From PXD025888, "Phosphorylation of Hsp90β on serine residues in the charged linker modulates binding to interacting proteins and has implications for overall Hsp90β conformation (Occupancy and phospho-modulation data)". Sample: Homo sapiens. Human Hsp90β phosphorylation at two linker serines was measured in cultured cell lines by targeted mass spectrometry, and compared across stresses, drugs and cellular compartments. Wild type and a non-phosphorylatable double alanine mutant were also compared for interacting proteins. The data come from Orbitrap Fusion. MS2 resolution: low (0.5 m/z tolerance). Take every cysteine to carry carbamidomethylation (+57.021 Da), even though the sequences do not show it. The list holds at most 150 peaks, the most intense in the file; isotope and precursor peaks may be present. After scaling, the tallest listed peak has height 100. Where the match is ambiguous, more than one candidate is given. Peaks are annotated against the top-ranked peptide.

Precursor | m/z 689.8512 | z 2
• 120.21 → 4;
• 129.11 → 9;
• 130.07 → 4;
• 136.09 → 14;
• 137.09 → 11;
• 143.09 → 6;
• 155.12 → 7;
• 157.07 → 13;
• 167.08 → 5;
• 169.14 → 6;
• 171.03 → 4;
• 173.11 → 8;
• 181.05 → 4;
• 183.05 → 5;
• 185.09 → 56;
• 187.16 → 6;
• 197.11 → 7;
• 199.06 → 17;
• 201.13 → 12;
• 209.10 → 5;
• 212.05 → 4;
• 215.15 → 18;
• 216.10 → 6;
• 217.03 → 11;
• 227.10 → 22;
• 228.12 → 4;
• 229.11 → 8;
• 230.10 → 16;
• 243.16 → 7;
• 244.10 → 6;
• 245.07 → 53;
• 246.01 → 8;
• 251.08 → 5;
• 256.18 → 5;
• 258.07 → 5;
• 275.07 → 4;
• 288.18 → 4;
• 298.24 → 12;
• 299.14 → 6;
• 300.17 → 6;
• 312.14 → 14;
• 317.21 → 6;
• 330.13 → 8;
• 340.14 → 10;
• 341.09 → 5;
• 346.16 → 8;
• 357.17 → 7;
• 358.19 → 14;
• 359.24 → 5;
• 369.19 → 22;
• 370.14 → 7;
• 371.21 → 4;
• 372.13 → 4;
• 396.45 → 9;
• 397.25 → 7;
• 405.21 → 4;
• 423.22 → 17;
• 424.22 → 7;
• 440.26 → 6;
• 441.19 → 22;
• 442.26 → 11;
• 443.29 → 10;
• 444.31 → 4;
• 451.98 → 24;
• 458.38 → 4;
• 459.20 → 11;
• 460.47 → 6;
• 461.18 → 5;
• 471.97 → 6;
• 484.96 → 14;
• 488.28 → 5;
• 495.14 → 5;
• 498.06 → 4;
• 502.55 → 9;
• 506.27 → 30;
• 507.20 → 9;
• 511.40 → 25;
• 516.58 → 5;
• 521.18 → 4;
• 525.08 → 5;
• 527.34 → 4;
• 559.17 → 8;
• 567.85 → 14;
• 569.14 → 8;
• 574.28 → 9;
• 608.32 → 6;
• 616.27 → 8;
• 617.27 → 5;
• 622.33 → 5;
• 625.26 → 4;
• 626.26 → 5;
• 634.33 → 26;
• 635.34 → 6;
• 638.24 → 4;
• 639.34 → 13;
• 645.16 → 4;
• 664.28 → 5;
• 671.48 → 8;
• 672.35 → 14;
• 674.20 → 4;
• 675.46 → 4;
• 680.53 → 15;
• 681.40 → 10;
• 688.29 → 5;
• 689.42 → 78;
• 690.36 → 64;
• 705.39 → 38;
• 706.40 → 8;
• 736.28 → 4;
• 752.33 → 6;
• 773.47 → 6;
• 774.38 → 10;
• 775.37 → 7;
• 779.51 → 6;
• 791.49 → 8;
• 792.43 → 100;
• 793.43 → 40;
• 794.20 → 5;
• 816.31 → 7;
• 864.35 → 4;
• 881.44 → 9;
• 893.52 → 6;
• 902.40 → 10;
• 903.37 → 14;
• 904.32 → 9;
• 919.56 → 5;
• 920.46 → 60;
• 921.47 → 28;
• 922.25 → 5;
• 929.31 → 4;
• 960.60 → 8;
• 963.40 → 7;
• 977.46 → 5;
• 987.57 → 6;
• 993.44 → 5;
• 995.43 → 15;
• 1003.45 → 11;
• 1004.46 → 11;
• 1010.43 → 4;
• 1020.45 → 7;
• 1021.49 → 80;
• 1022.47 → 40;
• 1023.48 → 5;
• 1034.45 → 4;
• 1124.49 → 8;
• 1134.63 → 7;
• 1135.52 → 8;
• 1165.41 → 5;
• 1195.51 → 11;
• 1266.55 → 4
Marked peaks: 167.08: y1-18, 185.09: y1, 217.03: a2, 227.10: b2-18, 245.07: b2, 298.24: y2, 330.13: a3, 340.14: b3-18, 358.19: b3, 359.24: b3 iso1, 369.19: y3, 370.14: y3 iso1, 441.19: b4-18, 459.20: b4, 488.28: y4-18, 506.27: y4, 507.20: y4 iso1, 511.40: y9^2, 567.85: y10^2, 569.14: b5-18, 634.33: y5, 635.34: y5 iso1, 674.20: b6, 705.39: y6, 706.40: y6 iso1, 774.38: y7-18, 792.43: y7, 793.43: y7 iso1, 920.46: y8, 921.47: y8 iso1, 993.44: b9-17, 1003.45: y9-18, 1010.43: b9, 1021.49: y9, 1022.47: y9 iso1, 1134.63: y10
Top candidate: EDITQSAQHALR(+10.01)
ID confidence: confident, 99%
Modified residues: a heavy SILAC label on R12; Chemical formula: C50[13C]6H93N15[15N]4O21; Monoisotopic mass: 1377.6876 Da; Mass error: +0.2 ppm; From protein: Interleukin enhancer-binding factor 3 (ILF3, Q12906); Taxon: Homo sapiens; Measured neutral mass: 1377.688 Da; Residues the ladder does not order: E1-D2